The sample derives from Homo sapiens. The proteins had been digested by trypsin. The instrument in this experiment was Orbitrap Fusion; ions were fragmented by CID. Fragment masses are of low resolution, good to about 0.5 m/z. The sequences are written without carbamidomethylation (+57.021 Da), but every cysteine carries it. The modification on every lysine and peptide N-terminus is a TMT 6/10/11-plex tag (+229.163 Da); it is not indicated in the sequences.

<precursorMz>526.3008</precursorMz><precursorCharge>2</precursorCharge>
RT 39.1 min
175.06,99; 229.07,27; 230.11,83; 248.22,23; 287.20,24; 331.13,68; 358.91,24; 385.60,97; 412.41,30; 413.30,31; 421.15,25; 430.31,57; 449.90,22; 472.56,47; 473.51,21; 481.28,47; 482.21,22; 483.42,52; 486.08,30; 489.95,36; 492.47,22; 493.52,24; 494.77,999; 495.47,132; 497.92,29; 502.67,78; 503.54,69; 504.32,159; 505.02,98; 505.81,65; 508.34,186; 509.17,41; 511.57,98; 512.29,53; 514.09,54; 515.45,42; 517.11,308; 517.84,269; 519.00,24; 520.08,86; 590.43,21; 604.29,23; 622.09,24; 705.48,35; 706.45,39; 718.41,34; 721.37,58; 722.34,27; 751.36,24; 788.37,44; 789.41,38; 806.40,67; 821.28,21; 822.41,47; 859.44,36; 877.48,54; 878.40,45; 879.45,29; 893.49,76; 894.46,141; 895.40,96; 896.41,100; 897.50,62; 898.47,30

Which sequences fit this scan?
TVSSTTAR
Confidence: near certain

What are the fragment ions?
mz,ion
175.06,y1
229.07,y2-NH3
331.13,b1
517.11,parent-H2O++
705.48,b5
721.37,y7
722.34,y7 13C
788.37,b6-H2O
806.40,b6
859.44,b7-H2O
877.48,b7

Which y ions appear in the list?
y1 and y7.

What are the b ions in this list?
b1, b5, b6 and b7.